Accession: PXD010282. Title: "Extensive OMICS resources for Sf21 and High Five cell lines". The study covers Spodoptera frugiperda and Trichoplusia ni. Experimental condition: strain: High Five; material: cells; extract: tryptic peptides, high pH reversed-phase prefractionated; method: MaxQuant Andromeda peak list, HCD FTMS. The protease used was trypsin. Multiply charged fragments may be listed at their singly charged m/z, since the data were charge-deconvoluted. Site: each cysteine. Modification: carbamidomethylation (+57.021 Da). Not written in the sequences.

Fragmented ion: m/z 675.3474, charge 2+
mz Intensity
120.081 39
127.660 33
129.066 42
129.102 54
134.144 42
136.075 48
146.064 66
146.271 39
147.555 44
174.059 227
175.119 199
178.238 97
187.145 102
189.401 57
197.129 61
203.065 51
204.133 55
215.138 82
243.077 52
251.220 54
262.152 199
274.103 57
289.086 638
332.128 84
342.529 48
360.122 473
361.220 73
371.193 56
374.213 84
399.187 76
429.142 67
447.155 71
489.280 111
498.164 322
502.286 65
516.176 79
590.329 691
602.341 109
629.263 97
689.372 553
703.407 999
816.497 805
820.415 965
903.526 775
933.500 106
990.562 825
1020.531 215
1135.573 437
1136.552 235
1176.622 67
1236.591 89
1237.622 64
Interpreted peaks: 175.119 [y1], 602.341 [y5], 689.372 [y6], 820.415 [y7], 933.500 [y8], 1020.531 [y9], 1236.591 [y11], 215.138 [b2], 197.129 [b2-H2O], 399.187 [b4-H2O], 187.145 [a2]
Call: LTDSLMSGLAWR
Est. probability: 0.99
Other contenders: none close
Molecular formula: C59H96N16O18S; Explained intensity: 23%; Bonds covered: 8 of 11; Observed mass: 1348.680 Da; Residues the ladder does not order: G8-W11